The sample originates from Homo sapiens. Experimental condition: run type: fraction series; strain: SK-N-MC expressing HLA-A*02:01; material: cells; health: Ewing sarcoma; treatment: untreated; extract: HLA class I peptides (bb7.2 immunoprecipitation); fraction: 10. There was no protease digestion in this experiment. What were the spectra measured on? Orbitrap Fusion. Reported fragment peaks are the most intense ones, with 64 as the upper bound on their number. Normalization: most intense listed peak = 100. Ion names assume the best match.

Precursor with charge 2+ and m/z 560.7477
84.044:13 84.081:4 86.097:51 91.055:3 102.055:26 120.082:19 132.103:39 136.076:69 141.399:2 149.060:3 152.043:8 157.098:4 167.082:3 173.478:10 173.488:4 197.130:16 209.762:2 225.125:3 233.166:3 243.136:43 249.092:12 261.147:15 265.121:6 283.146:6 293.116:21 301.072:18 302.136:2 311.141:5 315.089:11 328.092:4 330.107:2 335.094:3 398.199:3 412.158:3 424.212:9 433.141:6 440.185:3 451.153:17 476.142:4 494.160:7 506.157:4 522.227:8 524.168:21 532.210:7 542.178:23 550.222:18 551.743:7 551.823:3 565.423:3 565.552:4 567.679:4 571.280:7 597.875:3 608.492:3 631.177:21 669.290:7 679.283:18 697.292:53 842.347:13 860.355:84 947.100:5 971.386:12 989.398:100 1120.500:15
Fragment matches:
- y1, 132.103
- y2, 261.147
- y3, 424.212
- y4, 571.280
- b2, 249.092
- b4, 451.153
- b5, 550.222
- b6, 697.292
- b7, 860.355
- b8, 989.398
- y2-H2O, 243.136
- b4-H2O, 433.141
- b5-H2O, 532.210
- b6-H2O, 679.283
- b7-H2O, 842.347
- b8-H2O, 971.386
- a5, 522.227
- p-H2O 2+, 551.743
- p, 1120.500
- int. YE-CO, 265.121
- int. FY-CO, 283.146
- int. YE, 293.116
- int. SDV, 302.136
- int. FY, 311.141
- int. FYE, 440.185
- imm E-H2O, 84.044
- imm L/I, 86.097
- imm E, 102.055
- imm F, 120.082
- imm Y, 136.076
ID: M[Oxidation]TSDVFYEL (confidence 0.99)
Molecular formula: C50H73N9O18S
Monoisotopic mass: 1119.4794 Da
Precursor error: +1.3 ppm
Explained intensity: 76%
Bonds covered: 6 of 8
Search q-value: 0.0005
From protein: BTB/POZ domain-containing protein 7 (BTBD7, Q9P203)
Residues: 434-442
Order not shown by the fragments: M1-T2, S3-D4